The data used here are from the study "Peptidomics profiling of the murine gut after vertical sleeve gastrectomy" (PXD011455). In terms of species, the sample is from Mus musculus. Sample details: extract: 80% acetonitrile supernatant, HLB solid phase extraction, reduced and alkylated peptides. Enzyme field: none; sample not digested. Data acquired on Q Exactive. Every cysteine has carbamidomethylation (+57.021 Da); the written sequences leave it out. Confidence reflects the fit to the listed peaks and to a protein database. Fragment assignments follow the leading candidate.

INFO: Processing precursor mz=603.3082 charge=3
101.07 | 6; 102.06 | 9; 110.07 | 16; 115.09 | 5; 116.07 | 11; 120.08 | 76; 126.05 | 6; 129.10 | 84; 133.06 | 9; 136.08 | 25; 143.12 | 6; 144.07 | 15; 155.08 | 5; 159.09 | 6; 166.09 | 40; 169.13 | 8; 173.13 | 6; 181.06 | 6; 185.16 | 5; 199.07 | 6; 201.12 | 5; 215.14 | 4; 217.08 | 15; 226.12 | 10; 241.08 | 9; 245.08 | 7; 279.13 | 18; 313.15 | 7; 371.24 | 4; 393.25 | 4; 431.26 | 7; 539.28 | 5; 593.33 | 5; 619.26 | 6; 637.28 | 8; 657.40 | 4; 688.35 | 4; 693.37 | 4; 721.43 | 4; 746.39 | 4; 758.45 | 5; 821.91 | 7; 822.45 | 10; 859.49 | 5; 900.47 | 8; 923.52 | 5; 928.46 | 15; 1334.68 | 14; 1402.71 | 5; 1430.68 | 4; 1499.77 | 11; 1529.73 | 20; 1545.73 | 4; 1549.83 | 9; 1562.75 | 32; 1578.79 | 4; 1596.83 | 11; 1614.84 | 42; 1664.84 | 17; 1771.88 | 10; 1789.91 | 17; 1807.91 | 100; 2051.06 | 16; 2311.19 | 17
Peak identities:
y1: 166.09
y5: 593.33
y6: 721.43
y8: 923.52
y11: 1334.68
y13: 1549.83
y14: 1664.84
b1: 144.07
b5: 637.28
b13: 1529.73
b14^2+: 821.91
b2-H2O: 241.08
b5-H2O: 619.26
a1: 116.07
precursor: 1807.91
imm E: 102.06
imm F: 120.08
imm Y: 136.08
Possible identities: {"[Acetyl]-TDSKYFTTTKKGEIF": 0.99}
Formula: C83H126N18O27
Calculated mass: 1806.9040 Da
Error: -0.7 ppm
Bond coverage: 9 of 14
Protein match: AP-1 complex subunit beta-1 (Ap1b1, O35643)
Organism: Mus musculus
Neutral mass: 1806.903 Da
Order taken from the database: S3-K4, F6-T7, K11-E13